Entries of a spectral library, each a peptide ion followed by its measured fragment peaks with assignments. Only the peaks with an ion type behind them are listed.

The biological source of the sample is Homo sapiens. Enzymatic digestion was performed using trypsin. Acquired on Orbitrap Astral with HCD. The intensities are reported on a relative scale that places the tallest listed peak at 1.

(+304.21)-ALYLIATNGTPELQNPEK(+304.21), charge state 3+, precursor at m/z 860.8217
(136.0748,0.144) [imm. Y];
(227.1022,0.534) [internal-PE];
(305.2141,0.151) [cleaved tag];
(339.2128,0.131) [y3 2+];
(376.2495,0.202) [b1];
(451.3210,0.634) [y1];
(468.2440,0.181) [internal-PELQ];
(652.3950,0.405) [b3];
(677.4117,0.920) [y3];
(765.4821,1.000) [b4];
(791.4576,0.177) [y4];
(878.5662,0.271) [b5];
(949.6107,0.487) [b6];
(1032.6061,0.178) [y6]
Confidence: 0.99